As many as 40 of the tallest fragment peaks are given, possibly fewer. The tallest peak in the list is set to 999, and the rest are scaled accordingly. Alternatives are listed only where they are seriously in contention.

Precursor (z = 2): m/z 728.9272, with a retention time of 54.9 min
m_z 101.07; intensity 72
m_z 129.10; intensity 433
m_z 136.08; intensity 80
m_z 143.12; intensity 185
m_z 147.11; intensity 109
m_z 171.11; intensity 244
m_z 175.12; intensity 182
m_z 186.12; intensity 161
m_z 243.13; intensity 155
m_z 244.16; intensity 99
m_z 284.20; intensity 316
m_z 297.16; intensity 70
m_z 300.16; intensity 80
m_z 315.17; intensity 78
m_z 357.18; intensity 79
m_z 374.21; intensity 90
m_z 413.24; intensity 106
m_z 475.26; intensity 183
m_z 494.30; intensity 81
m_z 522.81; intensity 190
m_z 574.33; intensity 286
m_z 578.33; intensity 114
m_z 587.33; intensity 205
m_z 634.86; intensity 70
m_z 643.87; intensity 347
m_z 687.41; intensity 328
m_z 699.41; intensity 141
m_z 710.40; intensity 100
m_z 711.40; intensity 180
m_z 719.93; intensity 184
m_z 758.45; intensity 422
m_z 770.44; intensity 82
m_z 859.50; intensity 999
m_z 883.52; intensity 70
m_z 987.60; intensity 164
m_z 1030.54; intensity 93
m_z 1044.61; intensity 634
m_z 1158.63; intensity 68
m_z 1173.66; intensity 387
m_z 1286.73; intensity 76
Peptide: GLLEGKTAIVTGAAR
Confidence: very strong
Mass error: -0.7 ppm
Share of listed intensity explained: 83%
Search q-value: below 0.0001
Protein: 3-oxoacyl-[acyl-carrier-protein] reductase (fabG, A0A3E4KPD0)
Organism: Bacteroides intestinalis
Precursor neutral mass: 1455.840 Da
Peak assignments:
175.12 → y1+
374.21 → y4+
475.26 → y5+
574.33 → y6+
687.41 → y7+
758.45 → y8+
859.50 → y9+
987.60 → y10+
494.30 → y10++
1044.61 → y11+
522.81 → y11++
1173.66 → y12+
587.33 → y12++
1286.73 → y13+
643.87 → y13++
171.11 → b2+
284.20 → b3+
413.24 → b4+
699.41 → b7+
770.44 → b8+
883.52 → b9+
578.33 → y12-H2O++
143.12 → a2+
719.93 → parent-H2O++
186.12 → GK internal
243.13 → LE internal
297.16 → EGK-H2O internal
300.16 → LEG internal
315.17 → EGK internal

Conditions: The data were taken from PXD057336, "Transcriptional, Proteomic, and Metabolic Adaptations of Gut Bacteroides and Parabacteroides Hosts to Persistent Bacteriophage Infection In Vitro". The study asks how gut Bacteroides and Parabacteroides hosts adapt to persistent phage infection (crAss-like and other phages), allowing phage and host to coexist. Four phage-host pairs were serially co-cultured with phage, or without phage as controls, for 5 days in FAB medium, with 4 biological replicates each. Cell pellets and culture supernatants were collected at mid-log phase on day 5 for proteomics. Proteolysis: trypsin. Mass spectrometer Orbitrap Exploris 480, fragmentation HCD.